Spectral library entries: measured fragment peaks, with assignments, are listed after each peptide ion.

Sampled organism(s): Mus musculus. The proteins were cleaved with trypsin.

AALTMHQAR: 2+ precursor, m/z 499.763
101.07   19 immonium Q
102.06   15
110.07   59 immonium H
115.09   25 a2
127.09   35
129.10   96
130.09   37
136.08   64
143.08   27 b2
147.11   60
155.08   12
157.13   12
158.09   17 y1-NH3
159.11   16
175.12   83 y1
180.10   11
191.08   78
197.13   10
201.12   19
211.14   11
215.14   14
219.08   31
223.15   27
229.09   16
239.15   10
240.13   12
245.09   23
251.15   12
256.14   20 y4++
256.17   13 b3
257.16   18
258.14   44
273.12   11
275.17   25
278.11   15
302.17   12
318.14   12
321.66   13 y5++
331.20   12
342.18   13
372.18   32 y6++
374.21   20 y3
392.15   11
428.73   21 y7++
464.25   14 y8++
467.24   22
471.27   11
473.17   10
483.26   11
491.20   10
511.27   63 y4
546.23   17
572.28   12
616.34   23
642.31   63 y5
659.31   15
738.31   13
743.36   100 y6
747.40   23
752.34   16
779.40   31
850.44   18
856.44   31 y7
860.43   23
Confidence in the match: very high

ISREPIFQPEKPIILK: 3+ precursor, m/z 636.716
101.07   18 immonium Q
102.06   6 immonium E
110.07   18
116.07   7
120.08   61 immonium F
129.10   38 y1-H2O
130.09   17 y1-NH3
136.08   22
147.11   25 y1
165.10   7
173.13   7 a2
175.12   24
183.15   8
187.07   9
201.12   13 b2
211.14   11
219.15   7
227.10   9
247.14   6
258.11   6
260.20   10 y2
266.11   13
276.13   7
292.16   6 b5++
324.23   7 internal PII
334.71   14
335.17   8
355.20   12 internal PEK
363.16   11
406.20   6
408.24   8
416.26   8
469.31   18 y8++
482.24   15
486.27   12 b4
495.28   12
510.24   10
524.82   6 y9-NH3++
543.80   100
565.33   6
567.27   6
572.32   8
583.32   11 b5
583.42   20 y5
632.34   48
668.42   12
678.42   14 internal PEKPII
696.40   46 b6
711.52   9 y6
726.42   10
730.39   6
745.42   37
791.51   9
811.38   10
815.47   7
843.47   31 b7
892.49   18
899.41   6
912.45   6
937.61   42 y8
943.55   7
971.53   32 b8
989.54   52
1197.63   6 b10
Confidence in the match: very high

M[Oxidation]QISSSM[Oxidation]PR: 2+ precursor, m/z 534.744
101.07   16 immonium Q
110.07   11
120.08   4
129.10   32
130.09   8
136.08   16
147.11   12
158.09   5 y1-NH3
165.07   76
175.12   21 y1
184.07   5
185.16   7
212.10   17 b2-CH4SO
240.13   5
251.15   5
252.13   5
255.14   11 y2-NH3
259.07   23 b2-NH3
262.15   5
272.17   12 y2
275.21   7
276.10   51 b2
280.13   6
290.14   7
297.19   5
325.19   17 b3-CH4SO
331.20   5
361.19   5 a3
389.18   27 b3
406.21   4
442.24   5 y4-CH4SO
450.22   8
452.22   5 y8-H2O++
463.23   5
470.30   5
470.74   7
476.22   4 b4
485.22   10
494.23   5
502.74   11 precursor-CH4SO++
504.24   13
506.24   11 y4
516.26   5
517.23   14
529.27   16 y5-CH4SO
560.28   5
593.27   18 y5
616.30   84 y6-CH4SO
660.33   7
661.32   4
662.30   4 y6-H2O
680.30   100 y6
681.31   4
704.34   5
729.39   60 y7-CH4SO
731.34   6
776.36   4 y7-NH3
793.39   49 y7
840.42   10
857.44   9 y8-CH4SO
867.44   5
904.42   14 y8-NH3
921.45   7 y8
931.43   10
Confidence in the match: very high